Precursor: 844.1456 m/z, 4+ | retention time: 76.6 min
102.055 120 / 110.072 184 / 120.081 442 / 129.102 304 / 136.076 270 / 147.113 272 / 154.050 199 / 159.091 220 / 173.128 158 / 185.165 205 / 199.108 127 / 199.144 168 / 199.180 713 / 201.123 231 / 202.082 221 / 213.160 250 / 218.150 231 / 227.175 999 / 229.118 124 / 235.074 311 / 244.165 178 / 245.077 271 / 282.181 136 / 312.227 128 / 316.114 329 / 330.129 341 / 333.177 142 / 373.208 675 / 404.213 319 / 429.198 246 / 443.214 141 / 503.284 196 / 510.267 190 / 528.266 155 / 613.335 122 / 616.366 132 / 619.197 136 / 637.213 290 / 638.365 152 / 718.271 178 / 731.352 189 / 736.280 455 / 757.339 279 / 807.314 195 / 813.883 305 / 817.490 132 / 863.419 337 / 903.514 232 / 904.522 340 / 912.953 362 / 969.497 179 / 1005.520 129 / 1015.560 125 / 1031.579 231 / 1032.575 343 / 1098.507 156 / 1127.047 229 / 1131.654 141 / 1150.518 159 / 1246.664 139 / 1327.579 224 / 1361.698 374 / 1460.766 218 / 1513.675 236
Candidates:
1) SM[+15.9949]ADTDVASNIDEAIVVLSVNDSEEDKHPEK - 0.99
Mods: oxidation on M2
Chemical formula: C139H225N37O58S
Precursor neutral mass: 3372.553 Da
Annotated peaks:
147.113,y1
373.208,y3
510.267,y4
638.365,y5
1098.507,y9
1327.579,y11
1513.675,y13
757.339,y13²⁺
813.883,y14²⁺
863.419,y15²⁺
912.953,y16²⁺
969.497,y17²⁺
1127.047,y20²⁺
235.074,b2
637.213,b6
736.280,b7
807.314,b8
129.102,y1-H2O
619.197,b6-H2O
718.271,b7-H2O
312.227,IVV internal
316.114,DEA internal
429.198,IDEA internal
102.055,E immonium
110.072,H immonium

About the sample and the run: Sample species: Drosophila melanogaster. Proteins were digested with trypsin. Acquisition: HCD on Q Exactive.